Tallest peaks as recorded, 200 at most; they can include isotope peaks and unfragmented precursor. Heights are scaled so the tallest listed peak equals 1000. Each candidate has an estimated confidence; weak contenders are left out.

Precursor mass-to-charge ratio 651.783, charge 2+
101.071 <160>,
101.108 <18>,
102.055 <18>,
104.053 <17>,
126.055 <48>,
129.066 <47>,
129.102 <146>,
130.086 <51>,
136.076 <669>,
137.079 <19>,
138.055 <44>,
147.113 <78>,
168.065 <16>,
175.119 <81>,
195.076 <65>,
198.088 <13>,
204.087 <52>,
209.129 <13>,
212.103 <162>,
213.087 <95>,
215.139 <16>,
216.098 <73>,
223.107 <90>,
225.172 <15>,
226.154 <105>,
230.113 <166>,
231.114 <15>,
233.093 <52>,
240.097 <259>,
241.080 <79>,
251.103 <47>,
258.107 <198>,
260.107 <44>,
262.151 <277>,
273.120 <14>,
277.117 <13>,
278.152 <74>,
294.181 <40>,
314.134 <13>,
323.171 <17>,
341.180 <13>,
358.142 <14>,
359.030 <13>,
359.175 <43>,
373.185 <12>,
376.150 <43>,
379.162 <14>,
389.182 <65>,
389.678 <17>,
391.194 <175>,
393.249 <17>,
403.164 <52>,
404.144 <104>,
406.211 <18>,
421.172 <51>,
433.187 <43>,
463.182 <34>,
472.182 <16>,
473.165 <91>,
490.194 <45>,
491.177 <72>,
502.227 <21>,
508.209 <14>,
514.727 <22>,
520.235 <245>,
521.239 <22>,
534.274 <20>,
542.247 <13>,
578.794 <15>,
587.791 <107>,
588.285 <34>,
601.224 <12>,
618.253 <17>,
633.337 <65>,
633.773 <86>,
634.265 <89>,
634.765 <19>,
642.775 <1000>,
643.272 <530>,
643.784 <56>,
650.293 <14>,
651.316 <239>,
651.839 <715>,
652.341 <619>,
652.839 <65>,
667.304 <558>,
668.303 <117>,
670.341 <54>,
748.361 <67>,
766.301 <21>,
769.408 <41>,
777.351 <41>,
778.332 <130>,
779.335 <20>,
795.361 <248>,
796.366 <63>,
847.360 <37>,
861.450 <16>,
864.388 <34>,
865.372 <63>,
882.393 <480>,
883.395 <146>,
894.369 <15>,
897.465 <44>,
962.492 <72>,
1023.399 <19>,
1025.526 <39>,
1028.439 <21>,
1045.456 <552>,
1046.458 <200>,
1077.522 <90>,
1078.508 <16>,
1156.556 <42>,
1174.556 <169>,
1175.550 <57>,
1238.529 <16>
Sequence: QEYSQFEESR
Probability correct: 0.99
Close rivals: none
Mods: none
Chemical formula: C55H79N15O22
Matched intensity: 62%
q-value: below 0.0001
Source protein: Ribosomal L1 domain-containing protein 1 (NEZAVI_LOCUS1153, A0A9P0H034)
Residues: 396-405
Taxon: Nezara viridula
Neutral mass: 1301.551 Da
Explained peaks:
| m/z | ion |
|---|---|
| 175.119 | y1 |
| 262.151 | y2 |
| 391.194 | y3 |
| 520.235 | y4 |
| 667.304 | y5 |
| 795.361 | y6 |
| 882.393 | y7 |
| 1045.456 | y8 |
| 258.107 | b2 |
| 421.172 | b3 |
| 373.185 | y3-H2O |
| 502.227 | y4-H2O |
| 777.351 | y6-H2O |
| 778.332 | y6-NH3 |
| 389.182 | y6-H2O^2 |
| 864.388 | y7-H2O |
| 865.372 | y7-NH3 |
| 433.187 | y7-NH3^2 |
| 1028.439 | y8-NH3 |
| 240.097 | b2-H2O |
| 241.080 | b2-NH3 |
| 403.164 | b3-H2O |
| 404.144 | b3-NH3 |
| 490.194 | b4-H2O |
| 491.177 | b4-NH3 |
| 618.253 | b5-H2O |
| 766.301 | b6-NH3 |
| 894.369 | b7-H2O |
| 1023.399 | b8-H2O |
| 101.071 | a1 |
| 230.113 | a2 |
| 642.775 | parent-H2O^2 |
| 198.088 | internal SQ-H2O |
| 216.098 | internal SQ |
| 223.107 | internal YS-CO |
| 233.093 | internal YS-H2O |
| 251.103 | internal YS |
| 277.117 | internal FE |
| 379.162 | internal YSQ |
| 102.055 | Imm-E |
| 136.076 | Imm-Y |
| 137.079 | Imm-Y 13C |
| 231.114 | a2 13C |
| 521.239 | y4 13C |
| 643.272 | parent-H2O^2 13C |
| 668.303 | y5 13C |
| 779.335 | y6-NH3 13C |
| 796.366 | y6 13C |
| 883.395 | y7 13C |
| 1046.458 | y8 13C |
Apparently also in the isolation window: KPDTIDVQQMK (2+, m/z 651.84): y1 147.113, b2 226.154, y2 278.152, b3 341.180, y3 406.211, y5 633.337, b6 670.341, y6 748.361, b7 769.408, y7 861.450, b8 897.465, y8 962.492, b9 1025.526, y9 1077.522

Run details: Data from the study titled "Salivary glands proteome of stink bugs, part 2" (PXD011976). organism=Nezara viridula. The sample: material: salivary glands; sex and stage: mature female; extract: soluble protein extract, trypsin digest. Peptides were produced with trypsin as the protease. Source instrument: Q Exactive Plus.